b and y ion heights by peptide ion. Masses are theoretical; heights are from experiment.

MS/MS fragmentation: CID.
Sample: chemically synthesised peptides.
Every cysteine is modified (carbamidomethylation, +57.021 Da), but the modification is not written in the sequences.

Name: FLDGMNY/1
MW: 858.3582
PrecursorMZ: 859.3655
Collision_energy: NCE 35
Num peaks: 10
261.160 3 b2
296.124 11 y2
376.187 20 b3
427.165 5 y3
433.208 11 b4
484.186 8 y4
564.249 84 b5
599.213 28 y5
678.292 100 b6
712.297 3 y6

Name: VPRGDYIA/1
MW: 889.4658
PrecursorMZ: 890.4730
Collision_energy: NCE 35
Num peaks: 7
353.230 7 b3
410.251 5 b4
525.278 100 b5
688.341 28 b6
694.352 45 y6
791.405 9 y7
801.425 41 b7

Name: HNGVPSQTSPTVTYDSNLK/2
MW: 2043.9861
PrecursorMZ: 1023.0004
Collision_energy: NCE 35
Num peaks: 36
309.131 2 b3
408.199 28 b4
454.715 1 b9++
461.272 17 y4
503.241 1 b10++
553.765 1 b11++
576.299 5 y5
592.284 3 b6
603.299 2 b12++
663.333 1 y12++
720.342 9 b7
739.362 7 y6
819.404 14 y15++
821.390 4 b8
840.410 27 y7
893.406 3 b17++
897.449 2 y17++
908.422 10 b9
939.478 5 y8
949.948 8 b18++
954.471 5 y18++
1005.475 40 b10
1137.579 25 y10
1205.591 18 b12
1224.611 15 y11
1306.639 6 b13
1325.658 14 y12
1453.717 1 y13
1469.702 3 b14
1540.749 2 y14
1584.729 14 b15
1637.802 100 y15
1736.870 2 y16
1785.804 1 b17
1793.892 14 y17
1898.888 2 b18

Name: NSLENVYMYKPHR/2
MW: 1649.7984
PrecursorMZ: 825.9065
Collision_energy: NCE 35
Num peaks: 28
312.178 3 y2
315.166 6 b3
409.231 88 y3
416.218 1 y6++
444.209 5 b4
497.750 4 y7++
537.326 42 y4
547.284 2 y8++
558.252 5 b5
604.306 20 y9++
621.795 2 b10++
657.320 21 b6
668.827 16 y10++
670.321 1 b11++
700.389 38 y5
725.369 28 y11++
768.885 15 y12++
831.429 27 y6
951.424 10 b8
994.493 100 y7
1093.561 17 y8
1114.487 18 b9
1207.604 31 y9
1242.582 7 b10
1336.647 16 y10
1339.635 1 b11
1449.731 2 y11
1476.694 16 b12

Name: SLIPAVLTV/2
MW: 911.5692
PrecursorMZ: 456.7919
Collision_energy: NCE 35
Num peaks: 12
201.123 5 b2
219.134 4 y2
314.207 17 b3
332.218 45 y3
411.260 2 b4
431.286 2 y4
482.297 4 b5
581.366 100 b6
599.376 33 y6
694.450 9 b7
712.460 2 y7
795.497 7 b8

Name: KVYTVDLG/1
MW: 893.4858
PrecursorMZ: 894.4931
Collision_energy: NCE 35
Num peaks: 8
391.234 3 b3
492.282 4 b4
504.266 3 y5
591.350 33 b5
667.330 4 y6
706.377 46 b6
766.398 2 y7
819.461 100 b7

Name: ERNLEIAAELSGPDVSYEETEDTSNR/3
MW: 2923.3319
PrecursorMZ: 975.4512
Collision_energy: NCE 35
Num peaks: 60
361.159 4 y6++
376.194 3 y3
378.206 3 b6++
411.683 3 y7++
449.243 4 b8++
476.204 6 y8++
477.242 5 y4
513.278 4 b4
540.726 4 y9++
570.306 5 b10++
592.269 9 y5
613.822 3 b11++
622.257 1 y10++
642.321 4 b5
665.773 3 y11++
690.859 4 b13++
715.307 6 y12++
721.311 15 y6
748.373 100 b14++
755.405 10 b6
772.821 1 y13++
797.907 14 b15++
821.347 13 y14++
822.359 13 y7
826.442 12 b7
841.423 8 b16++
849.858 21 y15++
893.374 22 y16++
897.479 18 b8
922.955 15 b17++
949.916 13 y17++
951.401 12 y8
1014.437 5 y18++
1026.521 14 b9
1049.956 6 y19++
1051.997 9 b19++
1080.444 18 y9
1085.475 9 y20++
1102.521 13 b20++
1139.605 17 b10
1142.017 4 y21++
1167.043 12 b21++
1206.538 4 y22++
1224.556 3 b22++
1226.638 15 b11
1243.507 15 y10
1263.080 4 y23++
1275.080 5 b23++
1283.659 10 b12
1318.596 4 b24++
1320.101 3 y24++
1330.539 31 y11
1375.617 9 b25++
1380.712 1 b13
1429.608 5 y12
1594.807 4 b15
1641.688 8 y14
1681.839 1 b16
1698.709 6 y15
1785.741 4 y16